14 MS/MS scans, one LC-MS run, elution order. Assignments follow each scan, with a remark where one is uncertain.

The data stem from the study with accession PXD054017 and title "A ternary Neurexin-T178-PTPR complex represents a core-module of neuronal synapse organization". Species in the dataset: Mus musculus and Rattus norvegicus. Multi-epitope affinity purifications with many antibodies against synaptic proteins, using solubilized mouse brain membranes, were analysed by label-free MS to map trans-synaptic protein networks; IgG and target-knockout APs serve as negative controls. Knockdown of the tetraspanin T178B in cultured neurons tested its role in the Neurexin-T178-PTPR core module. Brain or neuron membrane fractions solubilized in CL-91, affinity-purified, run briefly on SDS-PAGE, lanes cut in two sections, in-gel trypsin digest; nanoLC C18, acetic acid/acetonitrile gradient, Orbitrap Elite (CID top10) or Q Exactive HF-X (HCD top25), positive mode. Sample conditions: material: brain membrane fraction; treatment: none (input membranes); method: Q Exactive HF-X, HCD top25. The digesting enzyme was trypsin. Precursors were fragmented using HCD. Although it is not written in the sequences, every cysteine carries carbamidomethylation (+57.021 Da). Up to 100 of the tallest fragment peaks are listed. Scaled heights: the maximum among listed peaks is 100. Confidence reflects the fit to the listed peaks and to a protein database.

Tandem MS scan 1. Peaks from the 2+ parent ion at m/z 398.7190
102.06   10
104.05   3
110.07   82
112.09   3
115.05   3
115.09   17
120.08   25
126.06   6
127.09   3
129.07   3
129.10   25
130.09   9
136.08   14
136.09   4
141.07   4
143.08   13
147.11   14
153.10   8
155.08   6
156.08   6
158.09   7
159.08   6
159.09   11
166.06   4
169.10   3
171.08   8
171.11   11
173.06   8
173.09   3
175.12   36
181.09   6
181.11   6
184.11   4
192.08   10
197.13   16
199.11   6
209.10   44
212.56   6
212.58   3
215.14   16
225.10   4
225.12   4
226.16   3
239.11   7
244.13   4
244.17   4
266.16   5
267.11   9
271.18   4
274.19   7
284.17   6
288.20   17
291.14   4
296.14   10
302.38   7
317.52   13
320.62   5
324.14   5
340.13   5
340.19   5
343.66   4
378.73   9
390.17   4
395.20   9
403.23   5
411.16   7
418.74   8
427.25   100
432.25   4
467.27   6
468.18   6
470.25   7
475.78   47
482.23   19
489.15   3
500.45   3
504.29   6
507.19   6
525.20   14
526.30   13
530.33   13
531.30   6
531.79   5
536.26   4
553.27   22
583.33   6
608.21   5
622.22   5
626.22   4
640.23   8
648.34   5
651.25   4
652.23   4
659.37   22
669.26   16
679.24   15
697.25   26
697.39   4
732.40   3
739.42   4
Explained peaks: none
Peptide candidates: no reliable match

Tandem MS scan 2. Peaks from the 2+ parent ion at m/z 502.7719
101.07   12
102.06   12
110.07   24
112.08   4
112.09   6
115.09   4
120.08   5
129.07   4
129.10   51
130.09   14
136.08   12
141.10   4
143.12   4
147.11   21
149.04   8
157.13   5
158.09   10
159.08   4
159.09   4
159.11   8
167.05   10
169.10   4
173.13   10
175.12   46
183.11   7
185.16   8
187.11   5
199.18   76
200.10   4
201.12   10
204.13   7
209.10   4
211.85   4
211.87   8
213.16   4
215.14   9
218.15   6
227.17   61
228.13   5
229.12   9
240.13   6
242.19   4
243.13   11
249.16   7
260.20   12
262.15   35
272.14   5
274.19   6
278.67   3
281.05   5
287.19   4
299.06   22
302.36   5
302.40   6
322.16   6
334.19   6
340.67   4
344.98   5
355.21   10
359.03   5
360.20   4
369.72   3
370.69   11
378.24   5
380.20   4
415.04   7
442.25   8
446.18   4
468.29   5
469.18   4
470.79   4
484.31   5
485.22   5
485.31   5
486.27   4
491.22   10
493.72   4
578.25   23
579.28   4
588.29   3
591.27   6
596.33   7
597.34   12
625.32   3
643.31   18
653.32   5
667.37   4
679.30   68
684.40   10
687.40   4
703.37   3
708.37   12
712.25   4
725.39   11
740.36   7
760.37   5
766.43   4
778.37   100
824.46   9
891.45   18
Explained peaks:
y1: 175.12
y2: 262.15
y4: 491.22
y5: 578.25
y6: 679.30
y7: 778.37
y8: 891.45
b2: 227.17
y1-NH3: 158.09
a2: 199.18
internal VT-CO: 173.13
internal VT-H2O: 183.11
internal LV-CO: 185.16
internal VT: 201.12
internal LV: 213.16
imm R-NH3: 112.09
Peptide candidates:
#1 ILVTSNDSR, 0.95
Mods: none | Theoretical neutral mass: 1003.5298 Da | Precursor mass error: -0.6 ppm | Explained intensity: 44% | Backbone bonds with an ion: 7 of 8
Probable second peptide in the scan: KKLDAQVQELHAK [z=3] - y1 147.11, y2 218.15, y3 355.21, y4 468.29, b4 485.31, y5 597.34, b6 684.40, y6 725.39, y7 824.46

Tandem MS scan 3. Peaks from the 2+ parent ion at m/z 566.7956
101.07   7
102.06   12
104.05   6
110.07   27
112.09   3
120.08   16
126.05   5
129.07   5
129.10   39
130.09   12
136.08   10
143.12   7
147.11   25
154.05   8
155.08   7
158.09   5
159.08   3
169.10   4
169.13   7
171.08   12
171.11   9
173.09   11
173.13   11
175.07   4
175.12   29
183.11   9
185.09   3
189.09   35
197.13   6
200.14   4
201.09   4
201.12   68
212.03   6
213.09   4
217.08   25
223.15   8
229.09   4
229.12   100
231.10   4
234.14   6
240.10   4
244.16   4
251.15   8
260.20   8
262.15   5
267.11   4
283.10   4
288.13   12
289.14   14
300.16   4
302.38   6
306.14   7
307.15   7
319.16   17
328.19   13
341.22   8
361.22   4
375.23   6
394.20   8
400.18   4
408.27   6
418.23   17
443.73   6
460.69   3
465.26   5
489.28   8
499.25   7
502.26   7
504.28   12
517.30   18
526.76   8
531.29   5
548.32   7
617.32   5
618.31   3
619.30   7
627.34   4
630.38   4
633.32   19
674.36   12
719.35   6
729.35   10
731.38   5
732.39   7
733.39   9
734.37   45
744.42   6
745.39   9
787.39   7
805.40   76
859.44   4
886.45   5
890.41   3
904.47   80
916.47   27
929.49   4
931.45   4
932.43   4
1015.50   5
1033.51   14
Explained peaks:
y1: 175.12
y3: 375.23
y4: 504.28
y5: 633.32
y6: 734.37
y7: 805.40
y8: 904.47
y9: 1033.51
b2: 229.12
b3: 328.19
y1-NH3: 158.09
y7-H2O: 787.39
y7-H2O^2: 394.20
y8-H2O: 886.45
y8-H2O^2: 443.73
y9-H2O: 1015.50
a2: 201.12
internal VA-CO: 143.12
internal AT-H2O: 155.08
internal VA: 171.11
internal AT: 173.09
internal TE-H2O: 213.09
internal TE: 231.10
internal EVA: 300.16
imm E: 102.06
imm R-NH3: 112.09
Peptide candidates:
#1 VEVATEETVR, 0.98
Mods: none | Theoretical neutral mass: 1131.5772 Da | Precursor mass error: -0.5 ppm | Explained intensity: 46% | Backbone bonds with an ion: 8 of 9
Probable second peptide in the scan: SEGDNIVVGDK [z=2] - y1 147.11, b2 217.08, y3 319.16, y4 418.23, y5 517.30, y6 630.38, y7 744.42, y8 859.44, y9 916.47

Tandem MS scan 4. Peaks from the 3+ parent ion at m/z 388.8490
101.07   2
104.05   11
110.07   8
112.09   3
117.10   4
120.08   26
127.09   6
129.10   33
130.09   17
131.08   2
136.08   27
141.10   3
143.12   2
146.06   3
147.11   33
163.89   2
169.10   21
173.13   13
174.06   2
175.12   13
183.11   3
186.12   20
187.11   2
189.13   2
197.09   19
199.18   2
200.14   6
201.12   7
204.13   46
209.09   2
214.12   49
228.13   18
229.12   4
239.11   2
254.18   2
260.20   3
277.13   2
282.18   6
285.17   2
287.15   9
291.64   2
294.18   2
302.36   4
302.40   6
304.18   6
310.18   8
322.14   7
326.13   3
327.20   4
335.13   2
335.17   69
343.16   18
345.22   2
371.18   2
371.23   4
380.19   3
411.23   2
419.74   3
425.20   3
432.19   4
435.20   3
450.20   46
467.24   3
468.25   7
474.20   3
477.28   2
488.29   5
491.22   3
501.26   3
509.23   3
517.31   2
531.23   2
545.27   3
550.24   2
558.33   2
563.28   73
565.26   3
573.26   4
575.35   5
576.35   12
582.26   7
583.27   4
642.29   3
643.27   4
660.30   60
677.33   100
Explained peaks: none
Peptide candidates: no confident match

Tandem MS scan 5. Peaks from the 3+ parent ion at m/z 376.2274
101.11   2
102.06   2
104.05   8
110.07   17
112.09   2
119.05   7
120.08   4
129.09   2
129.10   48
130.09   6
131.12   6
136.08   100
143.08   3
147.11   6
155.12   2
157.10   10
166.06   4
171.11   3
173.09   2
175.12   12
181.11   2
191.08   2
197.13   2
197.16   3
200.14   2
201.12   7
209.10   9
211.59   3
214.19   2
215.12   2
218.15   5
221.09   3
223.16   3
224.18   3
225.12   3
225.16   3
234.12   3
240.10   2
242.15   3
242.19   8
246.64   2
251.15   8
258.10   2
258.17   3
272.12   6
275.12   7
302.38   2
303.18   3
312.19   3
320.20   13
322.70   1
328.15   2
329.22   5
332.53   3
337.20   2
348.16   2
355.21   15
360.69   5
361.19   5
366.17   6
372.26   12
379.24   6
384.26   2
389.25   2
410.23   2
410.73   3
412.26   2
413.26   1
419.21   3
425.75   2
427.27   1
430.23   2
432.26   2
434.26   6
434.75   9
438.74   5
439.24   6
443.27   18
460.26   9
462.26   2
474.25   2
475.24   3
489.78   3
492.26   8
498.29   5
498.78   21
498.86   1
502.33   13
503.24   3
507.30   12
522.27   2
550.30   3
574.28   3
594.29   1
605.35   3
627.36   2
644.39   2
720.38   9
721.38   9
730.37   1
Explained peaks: none
Peptide candidates: unidentified

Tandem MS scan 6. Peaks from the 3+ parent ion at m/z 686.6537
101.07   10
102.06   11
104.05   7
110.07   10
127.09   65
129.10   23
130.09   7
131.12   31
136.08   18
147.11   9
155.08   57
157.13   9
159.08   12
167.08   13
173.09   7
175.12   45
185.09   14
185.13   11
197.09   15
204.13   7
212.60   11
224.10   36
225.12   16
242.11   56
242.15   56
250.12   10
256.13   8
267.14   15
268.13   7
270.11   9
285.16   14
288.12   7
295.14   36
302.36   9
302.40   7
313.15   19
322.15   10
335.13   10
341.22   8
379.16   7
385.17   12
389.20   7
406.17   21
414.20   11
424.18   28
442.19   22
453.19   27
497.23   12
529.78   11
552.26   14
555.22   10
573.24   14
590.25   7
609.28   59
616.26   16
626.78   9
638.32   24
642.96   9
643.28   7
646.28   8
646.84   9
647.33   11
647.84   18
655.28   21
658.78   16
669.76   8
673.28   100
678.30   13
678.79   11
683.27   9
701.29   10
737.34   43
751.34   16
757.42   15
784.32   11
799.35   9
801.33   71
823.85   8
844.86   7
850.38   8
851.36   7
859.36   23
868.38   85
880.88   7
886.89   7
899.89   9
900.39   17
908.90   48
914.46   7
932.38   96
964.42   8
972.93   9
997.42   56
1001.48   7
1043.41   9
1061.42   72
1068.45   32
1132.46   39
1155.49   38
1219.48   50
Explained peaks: none
Peptide candidates: no peptide assigned
Seems to contain ions of: GPSAEMQGYMM[+15.9949]R [z=2] - b2 155.08, y1 175.12, b3 242.11, b4 313.15, y2 322.15, b5 442.19, y3 453.19, b6 573.24, y4 616.26, y5 673.28, b7 701.29, y6 801.33, y7 932.38, y8 1061.42, y9 1132.46, y10 1219.48

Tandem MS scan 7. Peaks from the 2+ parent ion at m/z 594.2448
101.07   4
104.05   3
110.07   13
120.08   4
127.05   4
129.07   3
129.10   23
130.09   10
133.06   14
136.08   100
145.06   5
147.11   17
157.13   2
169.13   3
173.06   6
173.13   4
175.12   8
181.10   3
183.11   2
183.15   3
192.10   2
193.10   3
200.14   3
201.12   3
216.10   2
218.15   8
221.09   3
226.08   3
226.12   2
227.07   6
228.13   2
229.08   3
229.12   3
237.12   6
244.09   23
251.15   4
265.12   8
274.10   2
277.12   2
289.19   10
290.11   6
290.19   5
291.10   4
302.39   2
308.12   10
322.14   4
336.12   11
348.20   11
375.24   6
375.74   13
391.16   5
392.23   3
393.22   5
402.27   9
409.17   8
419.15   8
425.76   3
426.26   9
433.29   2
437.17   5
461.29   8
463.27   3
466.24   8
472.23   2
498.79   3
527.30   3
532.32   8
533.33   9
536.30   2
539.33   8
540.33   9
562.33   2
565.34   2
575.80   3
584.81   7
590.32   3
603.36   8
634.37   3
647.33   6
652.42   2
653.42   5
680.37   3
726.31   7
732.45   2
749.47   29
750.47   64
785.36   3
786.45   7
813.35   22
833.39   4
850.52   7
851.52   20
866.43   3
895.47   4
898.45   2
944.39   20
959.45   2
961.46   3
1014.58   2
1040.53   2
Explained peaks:
y1: 175.12
y4: 466.24
y7: 813.35
y8: 944.39
b2: 244.09
b2-H2O: 226.08
b2-NH3: 227.07
a2: 216.10
imm Q: 101.07
imm M: 104.05
imm F: 120.08
Peptide candidates:
#1 DQMSMEGFSR, 0.90
Mods: none | Theoretical neutral mass: 1186.4747 Da | Precursor mass error: +0.3 ppm | Explained intensity: 13% | Backbone bonds with an ion: 4 of 9

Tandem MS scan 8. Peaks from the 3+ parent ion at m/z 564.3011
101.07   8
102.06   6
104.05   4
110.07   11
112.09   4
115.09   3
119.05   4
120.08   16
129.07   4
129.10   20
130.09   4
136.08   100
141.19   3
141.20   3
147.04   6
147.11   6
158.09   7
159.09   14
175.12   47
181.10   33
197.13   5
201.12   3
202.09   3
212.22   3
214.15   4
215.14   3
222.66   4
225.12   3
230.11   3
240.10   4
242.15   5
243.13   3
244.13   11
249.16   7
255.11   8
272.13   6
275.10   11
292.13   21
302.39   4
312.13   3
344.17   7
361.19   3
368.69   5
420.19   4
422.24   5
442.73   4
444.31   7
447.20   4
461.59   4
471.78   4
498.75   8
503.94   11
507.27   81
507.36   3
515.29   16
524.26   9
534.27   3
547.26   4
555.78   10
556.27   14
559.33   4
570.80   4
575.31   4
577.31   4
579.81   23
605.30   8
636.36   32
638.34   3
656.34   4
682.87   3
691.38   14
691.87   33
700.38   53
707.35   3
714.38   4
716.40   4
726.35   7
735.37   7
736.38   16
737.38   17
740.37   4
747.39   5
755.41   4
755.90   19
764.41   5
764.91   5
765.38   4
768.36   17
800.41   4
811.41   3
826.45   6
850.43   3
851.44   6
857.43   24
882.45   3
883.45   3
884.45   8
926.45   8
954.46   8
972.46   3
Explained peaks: none
Peptide candidates: unassigned
Seems to contain ions of: DRGYIYWR [z=2] - y1 175.12, b2 272.13, y2 361.19, y3 524.26, b5 605.30, b6 768.36, y5 800.41, y6 857.43, b7 954.46

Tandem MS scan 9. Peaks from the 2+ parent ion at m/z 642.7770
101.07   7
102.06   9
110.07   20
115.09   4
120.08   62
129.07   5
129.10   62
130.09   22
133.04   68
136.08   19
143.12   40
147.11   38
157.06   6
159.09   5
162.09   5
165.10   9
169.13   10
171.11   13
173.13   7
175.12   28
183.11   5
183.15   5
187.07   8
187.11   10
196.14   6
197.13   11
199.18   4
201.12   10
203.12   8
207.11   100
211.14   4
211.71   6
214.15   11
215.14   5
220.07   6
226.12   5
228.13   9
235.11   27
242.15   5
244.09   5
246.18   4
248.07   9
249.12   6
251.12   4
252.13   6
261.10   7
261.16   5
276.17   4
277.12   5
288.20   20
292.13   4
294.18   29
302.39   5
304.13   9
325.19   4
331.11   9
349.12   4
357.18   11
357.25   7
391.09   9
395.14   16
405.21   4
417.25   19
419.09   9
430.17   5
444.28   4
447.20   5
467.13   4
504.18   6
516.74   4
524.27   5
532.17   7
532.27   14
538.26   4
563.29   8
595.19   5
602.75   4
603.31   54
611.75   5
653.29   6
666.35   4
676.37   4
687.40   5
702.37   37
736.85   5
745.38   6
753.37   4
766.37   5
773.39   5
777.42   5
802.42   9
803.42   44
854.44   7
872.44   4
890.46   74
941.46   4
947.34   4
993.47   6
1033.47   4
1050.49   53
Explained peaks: none
Peptide candidates: unassigned
Seems to contain ions of: SFCSTVADEIR [z=2] - y1 175.12, b2 235.11, y2 288.20, b3 395.14, y3 417.25, y4 532.27, y5 603.31, y6 702.37, y7 803.42, y8 890.46, y9 1050.49

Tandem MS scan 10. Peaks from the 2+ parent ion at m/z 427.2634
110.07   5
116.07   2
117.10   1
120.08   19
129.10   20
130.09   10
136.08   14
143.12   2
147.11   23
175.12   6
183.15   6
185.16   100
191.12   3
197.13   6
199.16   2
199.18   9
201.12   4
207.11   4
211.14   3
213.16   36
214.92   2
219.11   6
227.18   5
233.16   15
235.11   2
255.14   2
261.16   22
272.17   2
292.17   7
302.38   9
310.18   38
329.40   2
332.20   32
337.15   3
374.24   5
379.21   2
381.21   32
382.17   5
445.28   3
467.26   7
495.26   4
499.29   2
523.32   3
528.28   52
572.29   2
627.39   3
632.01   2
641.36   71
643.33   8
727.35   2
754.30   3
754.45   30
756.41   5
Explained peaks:
y1: 147.11
y2: 310.18
y3: 381.21
y4: 528.28
y5: 641.36
y6: 754.45
b2: 213.16
y1-H2O: 129.10
y1-NH3: 130.09
y2-H2O: 292.17
a2: 185.16
internal FA-CO: 191.12
internal LI-CO: 199.18
internal AY-CO: 207.11
internal FA: 219.11
internal LI: 227.18
internal IF-CO: 233.16
internal AY: 235.11
internal IF: 261.16
internal IFA: 332.20
internal LIF: 374.24
internal FAY: 382.17
internal LIFA: 445.28
internal IFAY: 495.26
imm F: 120.08
imm Y: 136.08
Peptide candidates:
#1 VLIFAYK, 0.98
Mods: none | Theoretical neutral mass: 852.5109 Da | Precursor mass error: +1.5 ppm | Explained intensity: 86% | Backbone bonds with an ion: 6 of 6

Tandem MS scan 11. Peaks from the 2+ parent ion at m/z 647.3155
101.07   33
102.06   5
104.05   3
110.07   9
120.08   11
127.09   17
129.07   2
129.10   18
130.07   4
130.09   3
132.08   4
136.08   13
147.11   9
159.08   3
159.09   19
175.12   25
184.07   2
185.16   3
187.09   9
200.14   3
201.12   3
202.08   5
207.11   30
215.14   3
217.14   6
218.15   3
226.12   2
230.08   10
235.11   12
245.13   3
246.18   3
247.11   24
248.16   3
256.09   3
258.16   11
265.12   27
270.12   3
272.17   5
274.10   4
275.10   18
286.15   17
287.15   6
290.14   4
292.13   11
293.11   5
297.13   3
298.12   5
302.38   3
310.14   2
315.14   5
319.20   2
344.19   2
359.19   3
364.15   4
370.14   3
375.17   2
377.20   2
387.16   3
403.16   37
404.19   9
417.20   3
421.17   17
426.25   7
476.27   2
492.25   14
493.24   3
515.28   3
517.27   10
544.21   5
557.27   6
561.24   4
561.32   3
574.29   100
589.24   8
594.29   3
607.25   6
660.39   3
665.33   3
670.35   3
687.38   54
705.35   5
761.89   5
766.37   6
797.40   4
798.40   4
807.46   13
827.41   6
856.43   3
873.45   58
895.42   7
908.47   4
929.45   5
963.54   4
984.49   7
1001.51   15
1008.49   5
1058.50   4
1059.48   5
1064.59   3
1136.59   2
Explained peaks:
y1: 175.12
y2: 290.14
y3: 404.19
y4: 517.27
y5: 574.29
y6: 687.38
y6^2: 344.19
y7: 873.45
y8: 1001.51
b2: 293.11
b3: 421.17
b4: 607.25
y3-NH3: 387.16
y5-NH3: 557.27
y6-NH3: 670.35
y7-NH3: 856.43
y8-NH3: 984.49
y8-H2O^2: 492.25
b2-H2O: 275.10
b3-H2O: 403.16
b4-H2O: 589.24
a1: 102.06
a2: 265.12
internal ND-CO: 202.08
internal ND: 230.08
internal QW-CO: 287.15
internal YQ: 292.13
internal QW: 315.14
imm Q: 101.07
imm Y: 136.08
imm W: 159.09
Peptide candidates:
#1 EYQWIGLNDR, 0.99
Mods: none | Theoretical neutral mass: 1292.6149 Da | Precursor mass error: +1.2 ppm | Explained intensity: 58% | Backbone bonds with an ion: 8 of 9
Probable second peptide in the scan: SFEMSSFVETK [z=2] - y1 147.11, b2 235.11, y2 248.16, b3 364.15, y3 377.20, y4 476.27, y7 797.40

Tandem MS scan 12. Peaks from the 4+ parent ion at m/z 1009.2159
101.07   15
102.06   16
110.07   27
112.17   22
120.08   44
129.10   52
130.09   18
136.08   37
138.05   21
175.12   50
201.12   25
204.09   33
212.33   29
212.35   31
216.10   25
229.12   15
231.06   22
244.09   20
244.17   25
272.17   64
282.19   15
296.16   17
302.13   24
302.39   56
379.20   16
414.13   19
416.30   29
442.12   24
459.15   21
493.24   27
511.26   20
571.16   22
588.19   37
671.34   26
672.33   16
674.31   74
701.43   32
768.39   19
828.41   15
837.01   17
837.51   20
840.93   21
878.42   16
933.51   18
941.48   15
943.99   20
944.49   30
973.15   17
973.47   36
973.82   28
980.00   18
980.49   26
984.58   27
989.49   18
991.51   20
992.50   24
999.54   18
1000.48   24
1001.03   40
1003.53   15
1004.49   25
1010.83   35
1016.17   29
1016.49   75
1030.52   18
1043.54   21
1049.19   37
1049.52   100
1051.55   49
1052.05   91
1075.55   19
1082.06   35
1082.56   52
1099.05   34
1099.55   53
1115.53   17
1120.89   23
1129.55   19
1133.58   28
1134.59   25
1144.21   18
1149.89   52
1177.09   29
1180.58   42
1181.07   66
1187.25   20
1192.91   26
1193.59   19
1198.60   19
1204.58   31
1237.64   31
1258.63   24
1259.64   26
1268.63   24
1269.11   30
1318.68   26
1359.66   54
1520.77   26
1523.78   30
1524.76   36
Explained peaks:
y1: 175.12
y3: 416.30
y6: 701.43
y9: 1075.55
y10: 1204.58
y11^2: 671.34
y17^2: 980.00
y18^2: 1030.52
y19^2: 1099.05
y20^2: 1180.58
y25^3: 973.15
y26^2: 1523.78
y26^3: 1016.17
y27^3: 1049.19
y33^3: 1268.63
b2: 231.06
b4: 459.15
b5: 588.19
b4-NH3: 442.12
b5-NH3: 571.16
internal SDV: 302.13
imm Q: 101.07
imm E: 102.06
imm H: 110.07
imm F: 120.08
imm Y: 136.08
y17^2+i: 980.49
y27^3+i: 1049.52
y19^2+i: 1099.55
y20^2+i: 1181.07
Peptide candidates:
#1 DDNNESDVVESLDEIYHTGTFAQIHEMQDLGDKLR, 0.99
Mods: none | Theoretical neutral mass: 4032.8283 Da | Precursor mass error: +1.5 ppm | Explained intensity: 33% | Backbone bonds with an ion: 16 of 34

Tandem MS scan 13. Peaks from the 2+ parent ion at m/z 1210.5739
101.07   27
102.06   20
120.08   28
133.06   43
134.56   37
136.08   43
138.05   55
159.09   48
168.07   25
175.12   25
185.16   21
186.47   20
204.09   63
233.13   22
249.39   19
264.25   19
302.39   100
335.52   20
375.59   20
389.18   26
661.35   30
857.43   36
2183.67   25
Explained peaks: none
Peptide candidates: none found

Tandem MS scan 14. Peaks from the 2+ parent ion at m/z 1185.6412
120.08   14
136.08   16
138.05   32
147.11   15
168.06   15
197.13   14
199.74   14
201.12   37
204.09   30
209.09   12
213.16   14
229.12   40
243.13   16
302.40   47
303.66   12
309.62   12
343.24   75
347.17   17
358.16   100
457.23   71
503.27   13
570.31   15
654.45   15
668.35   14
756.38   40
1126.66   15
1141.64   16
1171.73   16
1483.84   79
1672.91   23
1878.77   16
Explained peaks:
y1: 147.11
y3: 343.24
y11: 1126.66
y14: 1483.84
b2: 229.12
b3: 358.16
b4: 457.23
b5: 570.31
b7: 756.38
a2: 201.12
internal VP: 197.13
internal VL: 213.16
internal IE: 243.13
imm F: 120.08
Peptide candidates:
#1 DIEVLEGMPLFAELSGNLVPVK, 0.90
Mods: none | Theoretical neutral mass: 2369.2552 Da | Precursor mass error: +5.3 ppm | Explained intensity: 63% | Backbone bonds with an ion: 9 of 21